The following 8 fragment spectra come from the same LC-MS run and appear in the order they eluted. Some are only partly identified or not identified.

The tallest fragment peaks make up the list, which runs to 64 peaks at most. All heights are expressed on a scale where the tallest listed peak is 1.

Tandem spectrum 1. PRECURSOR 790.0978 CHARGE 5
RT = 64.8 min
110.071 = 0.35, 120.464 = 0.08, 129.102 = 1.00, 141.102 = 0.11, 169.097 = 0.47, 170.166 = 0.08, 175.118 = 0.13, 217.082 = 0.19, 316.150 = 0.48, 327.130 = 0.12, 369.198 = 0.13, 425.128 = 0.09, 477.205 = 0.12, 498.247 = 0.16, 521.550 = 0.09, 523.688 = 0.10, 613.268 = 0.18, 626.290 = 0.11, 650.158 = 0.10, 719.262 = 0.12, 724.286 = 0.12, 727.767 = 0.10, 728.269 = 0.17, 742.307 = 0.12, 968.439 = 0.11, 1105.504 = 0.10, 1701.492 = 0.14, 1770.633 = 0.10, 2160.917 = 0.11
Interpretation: SEAS(+79.97)ERSDHEDN(+0.98)DPSDVDQHSGSEAPNDDEDEGHR at M+1, probability 20% or SEAS(+79.97)ERSDHEDNDPSDVDQHSGSEAPNDDEDEGHR at M+2, probability 15% or SEASERS(+79.97)DHEDNDPSDVDQHSGSEAPNDDEDEGHR at M+2, probability 10% or SEAS(+79.97)ERSDHEDNDPSDVDQHSGSEAPN(+0.98)DDEDEGHR at M+1, probability 5%
Fragment ions (first sequence):
  175.118 y(1)
  369.198 y(3)
  498.247 y(4)
  613.268 y(5)
  742.307 y(6)
  217.082 b(2)
  728.269 b(13)-H3PO4^2
  327.130 int PND
  110.071 immonium H

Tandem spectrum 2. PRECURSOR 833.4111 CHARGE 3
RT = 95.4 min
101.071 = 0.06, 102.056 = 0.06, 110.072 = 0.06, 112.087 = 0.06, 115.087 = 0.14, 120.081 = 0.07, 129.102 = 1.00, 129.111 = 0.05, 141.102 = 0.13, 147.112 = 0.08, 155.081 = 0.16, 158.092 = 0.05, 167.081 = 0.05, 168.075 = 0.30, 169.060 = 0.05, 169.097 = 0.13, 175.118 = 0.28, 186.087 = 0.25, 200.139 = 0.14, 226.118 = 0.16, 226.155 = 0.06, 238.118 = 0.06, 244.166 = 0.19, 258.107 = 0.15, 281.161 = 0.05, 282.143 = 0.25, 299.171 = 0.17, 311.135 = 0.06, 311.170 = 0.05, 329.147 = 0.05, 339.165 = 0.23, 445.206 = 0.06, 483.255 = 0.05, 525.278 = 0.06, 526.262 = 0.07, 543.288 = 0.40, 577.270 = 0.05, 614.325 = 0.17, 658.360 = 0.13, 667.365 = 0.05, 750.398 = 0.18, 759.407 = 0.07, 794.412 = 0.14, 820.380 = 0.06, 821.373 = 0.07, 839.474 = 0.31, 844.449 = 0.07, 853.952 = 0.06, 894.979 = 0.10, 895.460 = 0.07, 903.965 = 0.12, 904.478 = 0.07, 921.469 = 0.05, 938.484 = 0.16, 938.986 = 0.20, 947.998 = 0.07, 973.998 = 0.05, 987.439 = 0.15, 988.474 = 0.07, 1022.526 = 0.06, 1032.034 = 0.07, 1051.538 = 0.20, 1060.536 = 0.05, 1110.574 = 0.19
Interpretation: QGLGPASTTS(+79.97)PSPGPRSPKAPPSSR at M+1, probability 40% or QGLGPASTTSPS(+79.97)PGPRSPKAPPSSR at M+1, probability 25% or QGLGPASTTSPSPGPRS(+79.97)PKAPPSSR at M+1, probability 20% or QGLGPASTT(+79.97)SPSPGPRSPKAPPSSR at M+1, probability 10%
Same sequence; the site is what is uncertain.
Protein's organism: Homo sapiens
Fragment ions (first sequence):
  175.118 y(1)
  543.288 y(5)
  614.325 y(6)
  839.474 y(8)
  667.365 y(13)^2
  759.407 y(15)^2
  186.087 b(2)
  299.171 b(3)
  525.278 y(5)-H2O
  526.262 y(5)-NH3
  658.360 y(13)-H2O^2
  844.449 y(17)-H3PO4^2
  894.979 y(18)-H3PO4^2
  938.484 y(19)-H3PO4^2
  973.998 y(20)-H3PO4^2
  1022.526 y(21)-H3PO4^2
  168.075 b(2)-H2O
  169.060 b(2)-NH3
  281.161 b(3)-H2O
  282.143 b(3)-NH3
  339.165 b(4)-NH3
  821.373 b(17)-NH3^2
  101.071 a(1)
  158.092 a(2)
  141.102 int PA-CO
  155.081 int GP
  169.097 int PA
  200.139 int KA
  226.118 int GPA
  226.155 int PK
  112.087 immonium R-NH3
  938.986 y(19)-H3PO4^2 isotope

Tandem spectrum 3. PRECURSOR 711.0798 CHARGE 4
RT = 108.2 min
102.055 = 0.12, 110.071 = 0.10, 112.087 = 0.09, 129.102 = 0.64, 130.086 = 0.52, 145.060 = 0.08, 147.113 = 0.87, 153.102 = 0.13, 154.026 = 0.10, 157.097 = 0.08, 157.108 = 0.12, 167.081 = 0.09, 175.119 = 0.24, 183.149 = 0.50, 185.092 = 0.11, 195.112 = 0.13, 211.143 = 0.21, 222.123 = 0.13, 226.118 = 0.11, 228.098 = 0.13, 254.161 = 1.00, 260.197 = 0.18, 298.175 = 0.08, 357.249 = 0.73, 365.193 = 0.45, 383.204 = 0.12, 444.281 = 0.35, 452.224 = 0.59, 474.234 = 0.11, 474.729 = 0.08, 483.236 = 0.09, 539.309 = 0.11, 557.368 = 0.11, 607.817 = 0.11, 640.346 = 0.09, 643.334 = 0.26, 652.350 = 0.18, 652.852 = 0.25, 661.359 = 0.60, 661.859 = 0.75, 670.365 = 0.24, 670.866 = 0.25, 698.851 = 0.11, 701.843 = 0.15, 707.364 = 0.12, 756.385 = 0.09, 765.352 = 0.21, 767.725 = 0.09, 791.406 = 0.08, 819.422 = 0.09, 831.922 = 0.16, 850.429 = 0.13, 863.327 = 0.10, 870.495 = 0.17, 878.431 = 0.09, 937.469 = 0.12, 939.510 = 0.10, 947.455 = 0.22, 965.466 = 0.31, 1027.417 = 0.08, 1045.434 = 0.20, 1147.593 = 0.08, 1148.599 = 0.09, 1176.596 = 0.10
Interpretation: SGT(+79.97)PPRQGSITS(+79.97)PQANEQSVTPQRR at M+2, probability 60% or SGT(+79.97)PPRQGSIT(+79.97)SPQANEQSVTPQRR at M+2, probability 10% or SGTPPRQGS(+79.97)ITS(+79.97)PQANEQSVTPQRR at M+2, probability 5%
Same sequence; the site is what is uncertain.
Fragment ions (first sequence):
  175.119 y(1)
  607.817 y(10)^2
  643.334 y(11)^2
  707.364 y(12)^2
  145.060 b(2)
  157.108 y(1)-H2O
  539.309 y(4)-NH3
  640.346 y(5)-NH3
  698.851 y(12)-NH3^2
  228.098 b(3)-H3PO4
  102.055 immonium E
  112.087 immonium R-NH3

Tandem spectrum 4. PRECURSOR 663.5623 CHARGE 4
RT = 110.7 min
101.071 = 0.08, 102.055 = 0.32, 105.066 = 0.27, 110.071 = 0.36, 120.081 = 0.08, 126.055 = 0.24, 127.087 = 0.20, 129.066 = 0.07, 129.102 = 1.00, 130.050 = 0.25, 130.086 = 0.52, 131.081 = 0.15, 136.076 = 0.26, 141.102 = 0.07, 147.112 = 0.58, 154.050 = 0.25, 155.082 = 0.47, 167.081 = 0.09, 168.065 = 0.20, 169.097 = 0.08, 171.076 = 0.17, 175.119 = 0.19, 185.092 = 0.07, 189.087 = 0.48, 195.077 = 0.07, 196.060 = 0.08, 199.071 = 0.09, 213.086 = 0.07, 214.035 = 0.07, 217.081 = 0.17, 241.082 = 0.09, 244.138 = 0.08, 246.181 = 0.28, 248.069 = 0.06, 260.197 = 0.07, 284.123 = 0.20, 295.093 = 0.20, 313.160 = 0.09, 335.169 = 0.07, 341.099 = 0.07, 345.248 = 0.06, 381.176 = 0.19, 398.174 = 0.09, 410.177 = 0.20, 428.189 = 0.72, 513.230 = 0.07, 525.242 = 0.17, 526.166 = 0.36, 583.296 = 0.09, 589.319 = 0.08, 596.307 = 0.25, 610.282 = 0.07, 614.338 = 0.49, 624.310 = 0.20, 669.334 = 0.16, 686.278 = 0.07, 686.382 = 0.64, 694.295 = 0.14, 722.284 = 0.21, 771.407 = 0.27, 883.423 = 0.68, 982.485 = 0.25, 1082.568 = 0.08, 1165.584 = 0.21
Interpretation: RSS(+79.97)DPVPGPPADTQPSASHPGGQSLK at M+1, probability 70% or RS(+79.97)SDPVPGPPADTQPSASHPGGQSLK at M+1, probability 15%
Same sequence; the site is what is uncertain.
Protein's organism: Homo sapiens
Fragment ions (first sequence):
  147.112 y(1)
  260.197 y(2)
  686.382 y(7)
  1165.584 y(12)
  583.296 y(12)^2
  244.138 b(2)
  526.166 b(4)
  722.284 b(6)
  410.177 b(7)^2
  129.102 y(1)-H2O
  130.086 y(1)-NH3
  313.160 b(3)-H3PO4
  428.189 b(4)-H3PO4
  525.242 b(5)-H3PO4
  624.310 b(6)-H3PO4
  982.485 b(20)-H3PO4^2
  694.295 a(6)
  284.123 int PAD
  381.176 int PPAD
  513.230 int PADTQ
  610.282 int PPADTQ
  101.071 immonium Q
  110.071 immonium H

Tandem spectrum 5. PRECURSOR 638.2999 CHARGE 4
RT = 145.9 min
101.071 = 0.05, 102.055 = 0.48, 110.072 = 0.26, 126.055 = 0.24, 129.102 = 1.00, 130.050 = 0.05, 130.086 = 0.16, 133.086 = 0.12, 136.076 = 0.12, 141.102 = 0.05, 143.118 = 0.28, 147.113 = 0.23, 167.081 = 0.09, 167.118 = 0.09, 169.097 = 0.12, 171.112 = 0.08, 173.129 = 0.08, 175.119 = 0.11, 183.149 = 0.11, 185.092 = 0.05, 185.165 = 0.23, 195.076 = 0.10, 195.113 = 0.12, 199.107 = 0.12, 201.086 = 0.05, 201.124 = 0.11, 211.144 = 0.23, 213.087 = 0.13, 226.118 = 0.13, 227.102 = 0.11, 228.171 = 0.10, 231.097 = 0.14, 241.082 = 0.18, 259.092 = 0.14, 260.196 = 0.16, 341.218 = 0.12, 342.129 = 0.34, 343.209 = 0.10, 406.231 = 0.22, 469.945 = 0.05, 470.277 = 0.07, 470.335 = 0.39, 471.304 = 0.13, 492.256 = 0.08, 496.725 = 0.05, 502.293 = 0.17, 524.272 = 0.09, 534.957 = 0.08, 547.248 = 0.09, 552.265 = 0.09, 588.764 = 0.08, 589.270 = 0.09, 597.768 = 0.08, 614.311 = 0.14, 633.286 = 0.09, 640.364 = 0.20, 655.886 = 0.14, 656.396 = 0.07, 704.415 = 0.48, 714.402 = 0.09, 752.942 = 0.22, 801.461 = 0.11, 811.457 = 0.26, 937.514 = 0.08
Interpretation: KVS(+79.97)GDSSHTETTAEEVPEDPLLK at M+1, probability 20% or KVSGDSS(+79.97)HTETTAEEVPEDPLLK at M+1, probability 20% or KVSGDS(+79.97)SHTETTAEEVPEDPLLK at M+1, probability 15% or KVSGDSSHT(+79.97)ETTAEEVPEDPLLK at M+1, probability 10%
Same sequence; the site is what is uncertain.
Fragment ions (first sequence):
  147.113 y(1)
  260.196 y(2)
  470.335 y(4)
  714.402 y(6)
  811.457 y(7)
  406.231 y(7)^2
  228.171 b(2)
  129.102 y(1)-H2O
  130.086 y(1)-NH3
  211.144 b(2)-NH3
  342.129 int PED
  552.265 int PEDPL
  102.055 immonium E
  110.072 immonium H

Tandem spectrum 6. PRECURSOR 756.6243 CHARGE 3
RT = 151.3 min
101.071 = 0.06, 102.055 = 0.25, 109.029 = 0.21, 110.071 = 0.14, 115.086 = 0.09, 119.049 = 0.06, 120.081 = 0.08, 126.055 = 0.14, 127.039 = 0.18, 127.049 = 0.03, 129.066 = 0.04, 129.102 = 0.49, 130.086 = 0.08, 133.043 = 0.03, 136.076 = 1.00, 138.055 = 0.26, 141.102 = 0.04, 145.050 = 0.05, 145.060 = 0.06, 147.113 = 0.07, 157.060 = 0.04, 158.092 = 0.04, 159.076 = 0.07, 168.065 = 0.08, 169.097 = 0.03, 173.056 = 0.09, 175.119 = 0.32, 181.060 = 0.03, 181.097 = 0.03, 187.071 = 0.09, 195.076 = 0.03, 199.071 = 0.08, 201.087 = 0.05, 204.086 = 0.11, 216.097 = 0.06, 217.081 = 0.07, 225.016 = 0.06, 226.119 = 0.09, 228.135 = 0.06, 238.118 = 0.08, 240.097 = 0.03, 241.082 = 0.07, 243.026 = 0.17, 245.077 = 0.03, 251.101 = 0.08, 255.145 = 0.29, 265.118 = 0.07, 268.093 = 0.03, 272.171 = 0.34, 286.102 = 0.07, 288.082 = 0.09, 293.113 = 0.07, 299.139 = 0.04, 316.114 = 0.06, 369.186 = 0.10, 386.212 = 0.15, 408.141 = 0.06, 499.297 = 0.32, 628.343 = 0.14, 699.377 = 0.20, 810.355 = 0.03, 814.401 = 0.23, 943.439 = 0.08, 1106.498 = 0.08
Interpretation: SS(+79.97)ESSC(+57.02)GVDGDYEDAELNPR at M+1, probability 35% or S(+79.97)SESSC(+57.02)GVDGDYEDAELNPR at M+1, probability 25% or SSESS(+79.97)C(+57.02)GVDGDYEDAELNPR at M+1, probability 20% or SSES(+79.97)SC(+57.02)GVDGDYEDAELNPR at M+1, probability 15%
Same sequence; the site is what is uncertain.
Protein's organism: Homo sapiens
Fragment ions (first sequence):
  175.119 y(1)
  272.171 y(2)
  386.212 y(3)
  499.297 y(4)
  628.343 y(5)
  699.377 y(6)
  814.401 y(7)
  943.439 y(8)
  1106.498 y(9)
  158.092 y(1)-NH3
  255.145 y(2)-NH3
  369.186 y(3)-NH3
  157.060 b(2)-H3PO4
  286.102 b(3)-H3PO4
  145.060 int DG-CO
  159.076 int DA-CO
  173.056 int DG
  187.071 int DA
  199.071 int ES-H2O
  201.087 int AE
  217.081 int ES
  228.135 int LN
  245.077 int ED
  265.118 int YE-CO
  288.082 int DGD
  293.113 int YE
  316.114 int EDA
  408.141 int DYE
  102.055 immonium E
  133.043 immonium C(cam)
  136.076 immonium Y

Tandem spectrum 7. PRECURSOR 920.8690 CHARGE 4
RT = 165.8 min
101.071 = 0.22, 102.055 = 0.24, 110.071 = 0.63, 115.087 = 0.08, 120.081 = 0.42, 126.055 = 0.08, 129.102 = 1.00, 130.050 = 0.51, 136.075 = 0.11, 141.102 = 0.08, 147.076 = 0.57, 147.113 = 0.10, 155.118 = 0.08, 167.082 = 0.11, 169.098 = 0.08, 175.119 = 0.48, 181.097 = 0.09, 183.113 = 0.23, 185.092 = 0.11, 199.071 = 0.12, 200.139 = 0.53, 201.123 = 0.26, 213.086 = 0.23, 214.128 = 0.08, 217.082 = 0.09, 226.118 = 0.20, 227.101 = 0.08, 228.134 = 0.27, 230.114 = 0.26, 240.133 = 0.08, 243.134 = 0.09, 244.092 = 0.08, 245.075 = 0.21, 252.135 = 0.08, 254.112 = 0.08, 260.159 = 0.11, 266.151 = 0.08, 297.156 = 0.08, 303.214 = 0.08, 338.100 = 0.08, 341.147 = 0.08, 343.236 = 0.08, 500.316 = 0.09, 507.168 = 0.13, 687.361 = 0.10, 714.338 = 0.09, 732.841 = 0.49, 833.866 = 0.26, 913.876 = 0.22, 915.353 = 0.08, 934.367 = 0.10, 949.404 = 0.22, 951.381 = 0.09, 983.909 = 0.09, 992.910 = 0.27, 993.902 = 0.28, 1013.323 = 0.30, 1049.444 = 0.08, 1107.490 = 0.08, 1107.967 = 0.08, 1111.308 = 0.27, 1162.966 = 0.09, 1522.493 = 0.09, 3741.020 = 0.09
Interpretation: RGS(+79.97)DAS(+79.97)DFDLLETQ(+0.98)SAC(+57.02)SDTSESSAAGGQGNSRR, probability 45% or RGS(+79.97)DAS(+79.97)DFDLLETQSAC(+57.02)SDTSESSAAGGQGNSRR at M+1, probability 45%
A deamidated peptide is hard to tell from a heavier isotope of the unmodified one.
Protein's organism: Homo sapiens
Fragment ions (first sequence):
  175.119 y(1)
  732.841 y(15)^2
  833.866 y(17)^2
  913.876 y(18)^2
  949.404 y(19)^2
  992.910 y(20)^2
  1107.967 y(22)^2
  214.128 b(2)
  1111.308 b(9)
  983.909 y(20)-H2O^2
  1013.323 b(9)-H3PO4
  507.168 b(9)-H3PO4^2
  230.114 int SAA
  101.071 immonium Q
  102.055 immonium E
  120.081 immonium F

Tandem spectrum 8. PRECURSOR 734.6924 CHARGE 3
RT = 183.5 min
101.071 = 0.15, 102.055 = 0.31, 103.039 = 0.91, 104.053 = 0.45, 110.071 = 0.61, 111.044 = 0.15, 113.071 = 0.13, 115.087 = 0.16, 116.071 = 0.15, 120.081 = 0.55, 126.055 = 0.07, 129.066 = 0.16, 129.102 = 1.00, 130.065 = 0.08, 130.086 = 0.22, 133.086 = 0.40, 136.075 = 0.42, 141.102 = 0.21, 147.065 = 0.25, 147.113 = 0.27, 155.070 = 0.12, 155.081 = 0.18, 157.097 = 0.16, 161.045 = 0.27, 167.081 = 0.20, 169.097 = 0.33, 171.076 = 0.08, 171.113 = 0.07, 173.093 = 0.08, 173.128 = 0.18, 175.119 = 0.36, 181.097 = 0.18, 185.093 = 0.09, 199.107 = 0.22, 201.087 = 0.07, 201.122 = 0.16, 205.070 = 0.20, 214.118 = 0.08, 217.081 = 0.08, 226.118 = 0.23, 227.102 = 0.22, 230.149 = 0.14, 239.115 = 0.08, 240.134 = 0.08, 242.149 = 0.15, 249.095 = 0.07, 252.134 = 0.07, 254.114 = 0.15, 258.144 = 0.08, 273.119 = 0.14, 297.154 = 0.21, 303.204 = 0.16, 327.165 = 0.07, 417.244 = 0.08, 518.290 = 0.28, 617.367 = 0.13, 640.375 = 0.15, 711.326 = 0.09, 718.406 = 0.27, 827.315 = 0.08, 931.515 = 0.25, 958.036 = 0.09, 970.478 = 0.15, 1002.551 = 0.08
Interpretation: TKS(+79.97)SDDLLAGMAGGVTVTNGVK at M+1, probability 50% or TKSS(+79.97)DDLLAGMAGGVTVTNGVK at M+1, probability 40% or T(+79.97)KSSDDLLAGMAGGVTVTNGVK at M+1, probability 10%
Same sequence; the site is what is uncertain.
Protein's organism: Homo sapiens
Fragment ions (first sequence):
  147.113 y(1)
  303.204 y(3)
  417.244 y(4)
  518.290 y(5)
  617.367 y(6)
  718.406 y(7)
  931.515 y(10)
  1002.551 y(11)
  230.149 b(2)
  827.315 b(7)
  129.102 y(1)-H2O
  130.086 y(1)-NH3
  970.478 b(10)-H3PO4
  104.053 immonium M

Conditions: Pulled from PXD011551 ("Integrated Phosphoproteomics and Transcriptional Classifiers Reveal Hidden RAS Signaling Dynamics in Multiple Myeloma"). Source organism: Homo sapiens. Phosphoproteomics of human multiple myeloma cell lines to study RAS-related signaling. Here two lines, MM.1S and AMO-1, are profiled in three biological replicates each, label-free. Recorded for this sample: health: multiple myeloma; strain: MM.1S; extract: phosphopeptide enrichment (Fe3+-IMAC). Enzyme: trypsin. Mass spectrometer: Q Exactive Plus. Fragmentation method: HCD.